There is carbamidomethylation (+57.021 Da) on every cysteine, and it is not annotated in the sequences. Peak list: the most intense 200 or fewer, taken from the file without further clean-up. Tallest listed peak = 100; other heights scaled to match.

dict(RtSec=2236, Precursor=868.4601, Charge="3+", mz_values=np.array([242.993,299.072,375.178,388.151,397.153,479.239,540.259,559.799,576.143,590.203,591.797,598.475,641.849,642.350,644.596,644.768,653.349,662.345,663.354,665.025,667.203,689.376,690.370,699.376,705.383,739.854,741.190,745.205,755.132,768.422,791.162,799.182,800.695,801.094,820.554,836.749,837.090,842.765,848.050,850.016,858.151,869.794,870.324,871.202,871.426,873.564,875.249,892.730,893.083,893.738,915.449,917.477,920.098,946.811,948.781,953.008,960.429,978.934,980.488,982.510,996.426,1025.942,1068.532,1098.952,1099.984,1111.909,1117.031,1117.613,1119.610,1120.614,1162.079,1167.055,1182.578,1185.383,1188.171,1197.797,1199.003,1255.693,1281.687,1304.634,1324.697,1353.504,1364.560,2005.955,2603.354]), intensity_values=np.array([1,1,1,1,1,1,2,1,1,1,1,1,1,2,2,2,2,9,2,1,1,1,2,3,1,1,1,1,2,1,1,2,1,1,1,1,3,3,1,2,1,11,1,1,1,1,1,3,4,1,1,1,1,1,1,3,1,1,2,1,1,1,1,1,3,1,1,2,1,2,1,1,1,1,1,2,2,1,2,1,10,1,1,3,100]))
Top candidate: EGNSILRPIHYPPITSEPENAIR, 60%; alternatively none of these, 40%
Measured neutral mass: 2602.358 Da
Matched peaks: [(699.376, "y6"), (915.449, "y8"), (662.345, "y12++"), (917.477, "y16++"), (768.422, "y20+++"), (388.151, "b4"), (1117.613, "b10"), (689.376, "b12++"), (953.008, "b17++"), (653.349, "y12-H2O++"), (2603.354, "prec")]

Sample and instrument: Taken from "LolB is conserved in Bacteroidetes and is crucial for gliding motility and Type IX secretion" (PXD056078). The analysed material came from Flavobacterium johnsoniae. Enzyme used for proteolysis: trypsin. Measured on timsTOF Pro.